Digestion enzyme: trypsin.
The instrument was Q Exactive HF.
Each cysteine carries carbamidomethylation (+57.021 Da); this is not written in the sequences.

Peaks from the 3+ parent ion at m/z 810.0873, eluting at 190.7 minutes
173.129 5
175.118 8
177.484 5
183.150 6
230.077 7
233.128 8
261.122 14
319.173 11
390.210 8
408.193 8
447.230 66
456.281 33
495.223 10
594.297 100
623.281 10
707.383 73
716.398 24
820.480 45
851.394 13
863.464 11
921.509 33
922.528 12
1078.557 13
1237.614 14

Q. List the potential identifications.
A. KLDVPYFSQLDNSTLLFGAGSR
Estimated probability: 99%

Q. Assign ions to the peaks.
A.
175.118	y1
230.077	internal DN
233.128	internal PY-CO
261.122	internal PY
319.173	y3
390.210	y4
408.193	internal PYF
447.230	y5
456.281	b4
495.223	internal PYFS
594.297	y6
623.281	internal PYFSQ
707.383	y7
716.398	b6
863.464	b7
921.509	y9
1078.557	b9
1237.614	y12

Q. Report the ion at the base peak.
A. m/z 594.297, ion y6, the last 6 residues (FGAGSR), charge 1+.

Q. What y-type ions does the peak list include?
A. y1, y3, y4, y5, y6, y7, y9 and y12.